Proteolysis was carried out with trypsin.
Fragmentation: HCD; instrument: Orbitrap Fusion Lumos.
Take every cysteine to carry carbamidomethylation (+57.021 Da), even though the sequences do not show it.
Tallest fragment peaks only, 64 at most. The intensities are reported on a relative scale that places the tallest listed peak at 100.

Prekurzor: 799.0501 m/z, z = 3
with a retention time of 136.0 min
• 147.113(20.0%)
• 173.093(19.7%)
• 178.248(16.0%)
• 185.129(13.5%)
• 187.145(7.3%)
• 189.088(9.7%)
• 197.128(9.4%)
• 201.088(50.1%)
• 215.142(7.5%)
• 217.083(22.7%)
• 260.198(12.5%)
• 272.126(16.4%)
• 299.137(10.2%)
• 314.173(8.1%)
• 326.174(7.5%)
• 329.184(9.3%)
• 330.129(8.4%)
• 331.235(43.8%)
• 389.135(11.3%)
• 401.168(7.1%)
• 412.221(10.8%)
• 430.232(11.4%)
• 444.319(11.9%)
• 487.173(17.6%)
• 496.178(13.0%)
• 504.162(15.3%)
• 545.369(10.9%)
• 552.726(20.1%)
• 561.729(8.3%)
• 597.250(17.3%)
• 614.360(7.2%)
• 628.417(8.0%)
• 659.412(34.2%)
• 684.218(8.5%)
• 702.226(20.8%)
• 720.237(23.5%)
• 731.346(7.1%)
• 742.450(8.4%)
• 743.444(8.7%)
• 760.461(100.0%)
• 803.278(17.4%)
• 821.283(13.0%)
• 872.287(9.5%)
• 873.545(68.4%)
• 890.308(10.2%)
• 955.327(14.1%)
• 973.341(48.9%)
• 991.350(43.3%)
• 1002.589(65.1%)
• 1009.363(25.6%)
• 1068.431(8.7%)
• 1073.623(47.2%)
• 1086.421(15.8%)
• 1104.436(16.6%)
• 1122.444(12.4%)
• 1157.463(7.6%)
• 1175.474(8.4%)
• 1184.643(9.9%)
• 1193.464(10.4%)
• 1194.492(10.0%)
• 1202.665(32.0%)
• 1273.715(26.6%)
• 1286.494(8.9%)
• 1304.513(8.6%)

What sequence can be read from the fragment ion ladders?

A precursor at m/z 799.0501 with charge 3+ means a neutral mass of 2394.128 Da.

y ladder, starting at 19.018 for water plus a proton, read from the C-terminus:
y1 147.113: +128.095 = K
y2 260.198: +113.085 = L/I
y3 331.235: +71.037 = A
y4 444.319: +113.084 = L/I
y5 545.369: +101.050 = T
y6 659.412: +114.043 = N
y7 760.461: +101.049 = T
y8 873.545: +113.084 = L/I
y9 1002.589: +129.044 = E
y10 1073.623: +71.034 = A
y11 1202.665: +129.042 = E
y12 1273.715: +71.050 = A
Step from the last y ion to MH+: 1121.42 = a gap, left open

b ladder, read from the N-terminal end, beginning with a proton (1.007):
b2 217.083: +216.076 = a gap that fits D + T, or E + S (order open)
b4 389.135: +172.052 = a gap that fits D + G (order open)
b5 504.162: +115.027 = D
b7 720.237: +216.075 = a gap that fits D + T, or E + S (order open)
b8 821.283: +101.046 = T
b10 1009.363: +188.080 = a gap that fits G + M, or S + T (order open)
b11 1122.444: +113.081 = L/I

Result: <gap 216.076><gap 172.052>D<gap 216.075>T<gap 188.080>LAEAELTNTLALK, incomplete where a mass is shown. Read L as L or I.

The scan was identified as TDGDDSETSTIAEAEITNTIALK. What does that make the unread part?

216.076 Da is TD, whose residues add up to 216.075.
172.052 Da is GD, whose residues add up to 172.048.
216.075 Da is SE, whose residues add up to 216.075.
188.080 Da is ST, whose residues add up to 188.080.
Peptide mass: 2394.129 Da (calculated).

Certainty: 99%
Fragment ions: y1 +K 147.113, y2 +L 260.198, y3 +A 331.235, y4 +I 444.319, y5 +T 545.369, y6 +N 659.412, y7 +T 760.461, y8 +I 873.545, y9 +E 1002.589, y10 +A 1073.623, y11 +E 1202.665, y12 +A 1273.715, b2 +TD 217.083, b4 +GD 389.135, b5 +D 504.162, b7 +SE 720.237, b8 +T 821.283, b10 +ST 1009.363, b11 +I 1122.444, y7-H2O 742.450, y11-H2O 1184.643, b7-H2O 702.226, b8-H2O 803.278, b9-H2O 890.308, b10-H2O 991.350, b11-H2O 1104.436, b12-H2O 1175.474, b13-H2O 1304.513, a2 189.088, int AE-CO 173.093, int IA 185.129, int TI-CO 187.145, int TI-H2O 197.128, int AE 201.088, int TI 215.142, int AEA 272.126, int IAE 314.173, int ITN 329.184, int EAE 330.129, int AEAE 401.168, int ITNT 430.232